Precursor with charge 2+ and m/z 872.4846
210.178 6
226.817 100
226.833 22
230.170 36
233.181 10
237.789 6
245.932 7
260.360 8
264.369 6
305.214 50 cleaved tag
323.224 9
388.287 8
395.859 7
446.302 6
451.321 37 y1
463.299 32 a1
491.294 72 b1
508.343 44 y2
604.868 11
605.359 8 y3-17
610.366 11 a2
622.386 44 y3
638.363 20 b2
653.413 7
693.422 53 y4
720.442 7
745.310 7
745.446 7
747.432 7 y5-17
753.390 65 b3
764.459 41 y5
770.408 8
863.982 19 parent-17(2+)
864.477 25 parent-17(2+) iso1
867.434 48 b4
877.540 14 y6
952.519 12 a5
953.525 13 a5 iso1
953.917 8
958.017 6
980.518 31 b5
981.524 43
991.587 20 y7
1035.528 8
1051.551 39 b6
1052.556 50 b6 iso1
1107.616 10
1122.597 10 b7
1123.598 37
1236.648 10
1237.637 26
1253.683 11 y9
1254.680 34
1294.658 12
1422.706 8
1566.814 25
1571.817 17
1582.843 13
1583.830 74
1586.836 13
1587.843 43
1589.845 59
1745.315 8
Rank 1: (tmtpro)-WFDNLAANGK(tmtpro) [0.99]
Mods: a TMTpro tag on the N-terminus and a TMTpro tag on K10
Chemical formula: C68[13C]14H124N16[15N]4O21
Monoisotopic mass: 1742.9601 Da
Bonds covered: 9 of 9
Measured neutral mass: 1742.955 Da

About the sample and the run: Protein digestion was performed with trypsin. Instrument: Orbitrap Fusion Lumos.